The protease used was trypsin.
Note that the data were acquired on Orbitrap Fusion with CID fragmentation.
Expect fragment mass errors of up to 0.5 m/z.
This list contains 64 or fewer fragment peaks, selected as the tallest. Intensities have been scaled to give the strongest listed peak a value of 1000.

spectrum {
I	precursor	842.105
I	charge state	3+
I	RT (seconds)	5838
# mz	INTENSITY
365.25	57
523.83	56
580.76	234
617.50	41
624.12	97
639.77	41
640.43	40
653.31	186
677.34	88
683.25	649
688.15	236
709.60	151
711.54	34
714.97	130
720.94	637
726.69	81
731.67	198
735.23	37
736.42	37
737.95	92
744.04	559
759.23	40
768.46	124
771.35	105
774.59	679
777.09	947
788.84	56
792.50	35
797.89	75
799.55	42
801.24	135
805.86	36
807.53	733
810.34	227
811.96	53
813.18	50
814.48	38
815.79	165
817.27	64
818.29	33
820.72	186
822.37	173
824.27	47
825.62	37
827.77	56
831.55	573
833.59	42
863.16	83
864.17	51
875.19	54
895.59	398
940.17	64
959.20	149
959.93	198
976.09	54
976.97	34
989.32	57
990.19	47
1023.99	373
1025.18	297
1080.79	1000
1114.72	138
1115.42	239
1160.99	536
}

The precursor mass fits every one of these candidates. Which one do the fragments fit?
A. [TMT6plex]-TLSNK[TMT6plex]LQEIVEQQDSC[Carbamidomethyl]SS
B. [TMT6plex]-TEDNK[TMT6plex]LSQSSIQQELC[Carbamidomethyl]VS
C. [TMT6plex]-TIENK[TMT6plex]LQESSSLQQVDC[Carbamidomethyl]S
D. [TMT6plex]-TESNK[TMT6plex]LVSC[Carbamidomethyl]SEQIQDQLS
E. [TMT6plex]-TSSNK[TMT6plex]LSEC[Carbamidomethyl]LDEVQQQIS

The peptide is [TMT6plex]-TEDNK[TMT6plex]LSQSSIQQELC[Carbamidomethyl]VS (B).

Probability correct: 99%
Marked peaks:
- b15++, 1080.79
- b11++, 831.55
- b16++, 1160.99
- b12++, 895.59
- b14++, 1023.99
- b8++, 688.15
- b6++, 580.76
- b13++, 959.93
- b9++, 731.67
- b11-H2O++, 822.37
- b7++, 624.12
- y7, 863.16
- y3, 365.25
- y7 13C, 864.17
- y6, 735.23